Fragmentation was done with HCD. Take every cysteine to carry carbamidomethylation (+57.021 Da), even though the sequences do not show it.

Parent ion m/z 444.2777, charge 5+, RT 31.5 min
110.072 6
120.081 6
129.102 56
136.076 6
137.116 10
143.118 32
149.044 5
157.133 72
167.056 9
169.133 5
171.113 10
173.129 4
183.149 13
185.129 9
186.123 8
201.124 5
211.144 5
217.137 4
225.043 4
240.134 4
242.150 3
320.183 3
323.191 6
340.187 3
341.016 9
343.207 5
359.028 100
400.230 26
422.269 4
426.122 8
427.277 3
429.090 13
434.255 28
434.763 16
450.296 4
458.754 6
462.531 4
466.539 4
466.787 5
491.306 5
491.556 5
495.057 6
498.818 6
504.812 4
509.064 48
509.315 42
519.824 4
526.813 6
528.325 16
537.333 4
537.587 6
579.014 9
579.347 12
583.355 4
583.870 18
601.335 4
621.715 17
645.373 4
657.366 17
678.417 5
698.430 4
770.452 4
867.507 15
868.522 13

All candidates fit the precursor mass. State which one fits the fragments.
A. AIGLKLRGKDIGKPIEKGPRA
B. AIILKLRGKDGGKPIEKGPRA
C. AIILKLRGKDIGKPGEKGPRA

Choice A (AIGLKLRGKDIGKPIEKGPRA).

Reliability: 0.99
What each peak is:
343.21 y3
400.23 y4
528.33 y5
657.37 y6
770.45 y7
867.51 y8
434.26 y8++
526.81 y10++
583.36 y11++
579.01 y16+++
621.72 y17+++
678.42 y19+++
185.13 b2
242.15 b3
320.18 y6-H2O++
157.13 a2
340.19 internal-PIE
579.35 y16+++ 13C